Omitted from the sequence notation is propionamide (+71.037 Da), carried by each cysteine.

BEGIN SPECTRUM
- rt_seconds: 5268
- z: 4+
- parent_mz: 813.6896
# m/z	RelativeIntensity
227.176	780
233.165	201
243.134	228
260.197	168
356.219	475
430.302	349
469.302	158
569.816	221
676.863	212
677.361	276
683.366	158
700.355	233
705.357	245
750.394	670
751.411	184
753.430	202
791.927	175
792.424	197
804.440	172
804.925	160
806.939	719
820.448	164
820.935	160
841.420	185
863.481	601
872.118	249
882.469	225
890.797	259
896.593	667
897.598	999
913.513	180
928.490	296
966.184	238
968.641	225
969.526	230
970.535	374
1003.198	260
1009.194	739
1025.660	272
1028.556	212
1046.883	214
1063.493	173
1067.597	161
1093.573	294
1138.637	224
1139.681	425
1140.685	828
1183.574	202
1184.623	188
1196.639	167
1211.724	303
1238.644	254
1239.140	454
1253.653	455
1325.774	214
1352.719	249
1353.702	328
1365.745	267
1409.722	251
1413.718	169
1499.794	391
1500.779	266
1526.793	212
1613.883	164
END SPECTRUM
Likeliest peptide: LLELLGHYQESGSVIIFVDKQEHADGLLK
Match confidence: 99%
Monoisotopic mass: 3250.7238 Da
Error: +1.7 ppm
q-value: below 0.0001
Source protein: Probable ATP-dependent RNA helicase DDX46 (DDX46, Q7L014)
Location: 609-637
Protein's organism: Homo sapiens
Order not shown by the fragments: G6-H7, Y8-Q9, S11-V14, K20-Q21, H23-D25, G26-L27, L28-K29
Explained peaks: b2 at 227.176 | y27+++ at 1009.194 | y14++ at 806.939 | y13++ at 750.394 | y15++ at 863.481 | b3 at 356.219 | y11 at 1253.653 | y22++ isotope at 1239.140 | y13 at 1499.794 | y4 at 430.302 | y25+++ at 928.490 | y12++ isotope at 677.361 | y24+++ at 890.797 | y22++ at 1238.644 | b13-H2O at 1409.722 | y12 at 1352.719 | b13-H2O++ at 705.357 | y26+++ at 966.184 | int(LE) at 243.134 | y8 at 882.469 | y10 at 1138.637 | y10++ at 569.816 | y28+++ at 1046.883 | y12++ at 676.863 | b14 at 1526.793 | y19++ at 1028.556 | y7 at 753.430 | y2 at 260.197 | b10 at 1196.639 | b15++ at 820.448 | b9 at 1067.597 | b4 at 469.302

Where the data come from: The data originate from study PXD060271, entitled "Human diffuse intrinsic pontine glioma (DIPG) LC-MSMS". This sample is of Homo sapiens origin. Whole cell lysates pulled down with anti-Flag affinity gel; eluates run on SDS-PAGE, Coomassie-stained, all bands excised and in-gel digested; LC-MS/MS on Q Exactive HF; proteins searched against human UniProt at 1% FDR. Protease: trypsin. Spectra were acquired by HCD fragmentation; the instrument was Q Exactive HF.